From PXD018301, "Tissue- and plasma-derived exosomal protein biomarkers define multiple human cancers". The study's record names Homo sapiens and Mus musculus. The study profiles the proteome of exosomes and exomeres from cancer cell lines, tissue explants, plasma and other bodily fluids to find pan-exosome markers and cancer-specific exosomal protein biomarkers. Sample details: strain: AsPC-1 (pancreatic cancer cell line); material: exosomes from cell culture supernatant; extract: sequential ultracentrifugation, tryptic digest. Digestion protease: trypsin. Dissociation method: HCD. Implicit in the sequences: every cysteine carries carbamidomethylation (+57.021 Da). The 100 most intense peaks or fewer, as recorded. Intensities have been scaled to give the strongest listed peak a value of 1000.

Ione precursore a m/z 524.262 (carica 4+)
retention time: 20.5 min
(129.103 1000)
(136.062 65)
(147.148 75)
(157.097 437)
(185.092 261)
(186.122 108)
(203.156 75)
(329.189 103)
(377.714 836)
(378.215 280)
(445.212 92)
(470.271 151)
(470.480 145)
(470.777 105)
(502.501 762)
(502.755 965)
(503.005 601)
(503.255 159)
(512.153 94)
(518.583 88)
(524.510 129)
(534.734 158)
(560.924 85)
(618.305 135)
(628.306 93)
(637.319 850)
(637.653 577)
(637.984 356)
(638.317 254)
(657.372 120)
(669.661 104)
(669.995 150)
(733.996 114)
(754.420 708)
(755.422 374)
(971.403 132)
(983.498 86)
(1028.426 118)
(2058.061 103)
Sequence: SPGTRPEDEADGKPPQREK (prob. 90%)
Modified residues: none; Elemental formula: C86H140N28O33; Calculated mass: 2093.0138 Da; Share of listed intensity explained: 85%; Bond coverage: 6 of 18; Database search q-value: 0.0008; Protein match: Sodium- and chloride-dependent taurine transporter (Slc6a6, O35316); Protein's organism: Mus musculus; Precursor neutral mass: 2093.019 Da
Ion assignments:
| m/z | ion |
|---|---|
| 129.103 | y1-H2O |
| 157.097 | a2 |
| 185.092 | b2 |
| 186.122 | int GK |
| 329.189 | y5++ |
| 377.714 | y6++ |
| 378.215 | y6++ iso1 |
| 470.271 | y8++ |
| 470.777 | y8++ iso1 |
| 502.501 | y18++++ |
| 502.755 | y18++++ iso1 |
| 503.005 | y18++++ iso2 |
| 503.255 | y18++++ iso3 |
| 618.305 | y16+++ |
| 637.319 | y17+++ |
| 637.653 | y17+++ iso1 |
| 637.984 | y17+++ iso2 |
| 638.317 | y17+++ iso3 |
| 657.372 | y5 |
| 669.661 | y18+++ |
| 669.995 | y18+++ iso1 |
| 754.420 | y6 |
| 755.422 | y6 iso1 |